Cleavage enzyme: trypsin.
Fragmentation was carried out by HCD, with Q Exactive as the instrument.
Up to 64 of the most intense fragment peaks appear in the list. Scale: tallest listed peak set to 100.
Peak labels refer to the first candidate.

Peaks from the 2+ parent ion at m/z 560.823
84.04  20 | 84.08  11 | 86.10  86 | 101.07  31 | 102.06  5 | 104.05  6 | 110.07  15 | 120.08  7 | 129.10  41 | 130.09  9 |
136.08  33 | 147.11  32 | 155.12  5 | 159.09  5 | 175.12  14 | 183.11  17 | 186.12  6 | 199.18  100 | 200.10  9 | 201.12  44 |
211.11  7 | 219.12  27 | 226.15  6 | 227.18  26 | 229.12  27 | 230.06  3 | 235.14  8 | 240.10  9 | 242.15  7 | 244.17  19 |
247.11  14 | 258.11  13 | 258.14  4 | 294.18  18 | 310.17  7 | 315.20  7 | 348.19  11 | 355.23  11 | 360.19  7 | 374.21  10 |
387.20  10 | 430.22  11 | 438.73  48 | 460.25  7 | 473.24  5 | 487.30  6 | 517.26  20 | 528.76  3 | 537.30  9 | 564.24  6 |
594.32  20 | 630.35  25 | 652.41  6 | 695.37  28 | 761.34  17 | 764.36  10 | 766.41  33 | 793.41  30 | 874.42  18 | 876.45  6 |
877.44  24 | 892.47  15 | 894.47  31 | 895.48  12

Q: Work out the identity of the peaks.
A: 84.04: imm Q-NH3 | 84.08: imm K-NH3 | 86.10: imm L/I | 101.07: imm Q | 120.08: imm F | 129.10: y1-H2O | 130.09: y1-NH3 | 147.11: y1 | 199.18: a2 | 200.10: int(QA) | 227.18: b2 | 242.15: int(IQ) | 294.18: y2 | 348.19: y7^2 | 355.23: b3 | 438.73: y9-H2O^2 | 537.30: y5 | 594.32: y6 | 695.37: y7 | 766.41: y8 | 876.45: y9-H2O | 877.44: y9-NH3 | 894.47: y9

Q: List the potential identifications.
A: LIQATGGSVFK, almost certain, 99%

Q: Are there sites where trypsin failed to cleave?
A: There are none.

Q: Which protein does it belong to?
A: endo-polygalacturonase (PSYICH_LOCUS5657, A0A9P0CN80), residues 132 to 142.

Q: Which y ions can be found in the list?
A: y1, y2, y5, y6, y7, y8 and y9.

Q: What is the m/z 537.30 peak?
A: That peak, m/z 537.30, is y5: the last 5 residues (GSVFK), charge 1+.